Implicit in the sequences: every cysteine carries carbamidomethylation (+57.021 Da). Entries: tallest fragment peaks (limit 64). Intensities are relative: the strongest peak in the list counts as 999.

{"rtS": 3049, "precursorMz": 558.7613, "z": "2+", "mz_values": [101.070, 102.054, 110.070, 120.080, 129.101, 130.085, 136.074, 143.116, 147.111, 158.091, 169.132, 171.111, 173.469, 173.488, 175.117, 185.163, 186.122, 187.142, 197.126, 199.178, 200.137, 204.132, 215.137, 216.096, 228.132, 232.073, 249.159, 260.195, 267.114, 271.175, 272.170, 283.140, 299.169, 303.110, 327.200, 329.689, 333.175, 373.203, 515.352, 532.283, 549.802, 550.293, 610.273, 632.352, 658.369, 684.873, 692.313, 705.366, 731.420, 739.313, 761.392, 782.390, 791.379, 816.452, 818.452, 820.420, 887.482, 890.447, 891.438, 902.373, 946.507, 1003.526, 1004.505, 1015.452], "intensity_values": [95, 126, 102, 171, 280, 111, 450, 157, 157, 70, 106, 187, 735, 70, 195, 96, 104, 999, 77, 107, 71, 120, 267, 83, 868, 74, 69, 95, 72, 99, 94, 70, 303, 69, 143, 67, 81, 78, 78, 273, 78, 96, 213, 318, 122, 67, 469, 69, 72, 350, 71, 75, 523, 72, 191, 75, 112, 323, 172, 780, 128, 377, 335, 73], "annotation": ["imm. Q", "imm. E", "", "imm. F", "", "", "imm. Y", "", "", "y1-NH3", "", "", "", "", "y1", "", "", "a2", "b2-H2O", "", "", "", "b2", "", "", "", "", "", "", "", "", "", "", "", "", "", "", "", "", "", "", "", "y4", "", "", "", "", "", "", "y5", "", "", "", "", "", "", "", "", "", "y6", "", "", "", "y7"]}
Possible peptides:
  TLYECFQR, 99%
PTMs: only the fixed ones
Elemental formula: C49H73N13O15S
Calculated monoisotopic mass: 1115.5070 Da
Error: +1.0 ppm
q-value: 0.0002
Residues whose order the peaks leave open: C5-Q7

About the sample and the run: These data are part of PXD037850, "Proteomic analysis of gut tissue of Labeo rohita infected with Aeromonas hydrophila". This sample is of Labeo rohita origin. Sample details: material: intestine tissue; treatment: vehicle (PBS injection); time: 48 hours post infection. The proteins had been digested by trypsin. Instrument: Orbitrap Fusion (fragmentation by HCD).